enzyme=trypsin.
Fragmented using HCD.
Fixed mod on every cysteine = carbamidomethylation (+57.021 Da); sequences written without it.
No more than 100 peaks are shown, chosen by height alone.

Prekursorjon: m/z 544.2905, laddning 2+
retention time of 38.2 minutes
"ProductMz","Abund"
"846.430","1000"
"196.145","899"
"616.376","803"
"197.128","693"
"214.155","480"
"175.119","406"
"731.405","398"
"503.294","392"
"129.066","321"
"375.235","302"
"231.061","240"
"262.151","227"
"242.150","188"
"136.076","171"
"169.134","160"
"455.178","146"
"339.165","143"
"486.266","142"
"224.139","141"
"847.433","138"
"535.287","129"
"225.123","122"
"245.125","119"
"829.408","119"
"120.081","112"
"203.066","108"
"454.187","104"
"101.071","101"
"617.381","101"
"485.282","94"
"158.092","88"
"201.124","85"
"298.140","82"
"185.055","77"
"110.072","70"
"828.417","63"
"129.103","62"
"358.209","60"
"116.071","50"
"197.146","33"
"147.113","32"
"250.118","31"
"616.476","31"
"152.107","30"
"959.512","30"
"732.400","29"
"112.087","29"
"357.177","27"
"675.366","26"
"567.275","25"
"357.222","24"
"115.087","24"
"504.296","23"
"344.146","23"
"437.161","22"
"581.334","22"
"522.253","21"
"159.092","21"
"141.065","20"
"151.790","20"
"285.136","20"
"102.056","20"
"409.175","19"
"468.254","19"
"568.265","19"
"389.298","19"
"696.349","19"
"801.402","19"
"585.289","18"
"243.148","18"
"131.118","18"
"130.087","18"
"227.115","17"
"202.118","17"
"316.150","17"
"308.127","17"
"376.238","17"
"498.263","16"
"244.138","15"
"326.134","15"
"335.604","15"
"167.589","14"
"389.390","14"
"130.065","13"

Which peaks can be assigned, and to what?
101.071 a1, 112.087 R-NH3 immonium, 158.092 y1-NH3, 175.119 y1, 201.124 int LS, 203.066 int N(+0.98)D-CO, 214.155 a2, 224.139 b2-H2O, 225.123 b2-NH3, 231.061 int N(+0.98)D, 242.150 b2, 243.148 y4-H2O++, 244.138 y2-H2O, 245.125 y2-NH3, 262.151 y2, 339.165 b3-H2O, 344.146 int IN(+0.98)D, 357.177 b3, 357.222 y3-H2O, 358.209 y3-NH3, 375.235 y3, 376.238 y3 isotope, 455.178 b4-NH3, 485.282 y4-H2O, 486.266 y4-NH3, 503.294 y4, 504.296 y4 isotope, 535.287 precursor-H2O++, 567.275 b5-H2O, 568.265 b5-NH3, 585.289 b5, 616.376 y5, 617.381 y5 isotope, 731.405 y6, 828.417 y7-H2O, 829.408 y7-NH3, 846.430 y7, 847.433 y7 isotope, 959.512 y8

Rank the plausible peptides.
QIN(+0.98)DIQLSR
ID confidence: very strong, 99%

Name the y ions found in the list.
y1, y2, y3, y4, y5, y6, y7 and y8.